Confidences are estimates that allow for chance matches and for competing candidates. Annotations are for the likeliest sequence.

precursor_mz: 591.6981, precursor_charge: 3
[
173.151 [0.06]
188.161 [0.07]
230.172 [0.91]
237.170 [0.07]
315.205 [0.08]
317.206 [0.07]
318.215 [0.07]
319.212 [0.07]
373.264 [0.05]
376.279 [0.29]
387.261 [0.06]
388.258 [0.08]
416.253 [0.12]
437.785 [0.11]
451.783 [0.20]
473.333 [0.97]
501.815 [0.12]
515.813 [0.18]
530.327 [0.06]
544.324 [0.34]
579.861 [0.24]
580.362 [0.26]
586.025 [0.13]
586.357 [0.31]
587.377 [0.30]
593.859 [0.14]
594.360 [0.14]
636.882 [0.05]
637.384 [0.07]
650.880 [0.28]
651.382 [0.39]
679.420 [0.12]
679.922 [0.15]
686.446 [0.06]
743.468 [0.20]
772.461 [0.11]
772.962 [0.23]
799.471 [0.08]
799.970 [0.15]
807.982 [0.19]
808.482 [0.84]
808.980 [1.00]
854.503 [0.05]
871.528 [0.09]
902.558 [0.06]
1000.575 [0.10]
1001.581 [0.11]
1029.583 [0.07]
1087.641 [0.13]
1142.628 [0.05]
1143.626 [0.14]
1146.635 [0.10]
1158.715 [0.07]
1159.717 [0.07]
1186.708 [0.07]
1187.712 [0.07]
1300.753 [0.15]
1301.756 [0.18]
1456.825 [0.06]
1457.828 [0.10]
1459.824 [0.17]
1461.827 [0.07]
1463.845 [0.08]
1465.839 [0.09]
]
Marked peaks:
- y1, 376.279
- y2, 473.333
- y2²⁺, 237.170
- y3, 587.377
- y4, 686.446
- y5, 743.468
- y6, 871.528
- y7, 1000.575
- y8²⁺, 679.420
- b1, 416.253
- b2²⁺, 387.261
- b3, 902.558
- b3²⁺, 451.783
- b4²⁺, 515.813
- b5, 1087.641
- b5²⁺, 544.324
- b6, 1186.708
- b6²⁺, 593.859
- b7, 1300.753
- b7²⁺, 650.880
- y6-NH3, 854.503
- a1, 388.258
- a6, 1158.715
- p-NH3³⁺, 586.025
- whole tag, 230.172
- b6²⁺ 13C, 594.360
- b7²⁺ 13C, 651.382
- y8²⁺ 13C, 679.922
- y7 13C, 1001.581
- a6 13C, 1159.717
- b6 13C, 1187.712
- b7 13C, 1301.756
Proposed peptide: (+229.16)-WK(+229.16)EQGVNPK(+229.16) 99%
Error: +9.7 ppm; Explained intensity: 55%; Bond coverage: 8 of 8; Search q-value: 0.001; Protein's organism: Desulfitobacterium hafniense; Precursor neutral mass: 1772.072 Da; Residues the ladder does not order: none

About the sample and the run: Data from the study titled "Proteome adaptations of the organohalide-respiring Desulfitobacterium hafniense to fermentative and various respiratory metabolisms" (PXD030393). The sample comes from Desulfitobacterium hafniense DCB-2. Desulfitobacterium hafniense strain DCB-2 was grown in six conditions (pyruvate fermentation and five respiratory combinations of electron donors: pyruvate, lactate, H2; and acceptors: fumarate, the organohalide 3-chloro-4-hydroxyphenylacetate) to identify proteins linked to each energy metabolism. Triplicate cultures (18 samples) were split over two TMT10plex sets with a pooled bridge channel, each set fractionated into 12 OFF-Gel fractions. The sample: strain: DCB-2; material: cells; extract: OFF-Gel peptide fraction; fraction: 11. Proteins were cut into peptides with trypsin. Fragment spectra were generated by HCD and measured on Orbitrap Fusion Lumos.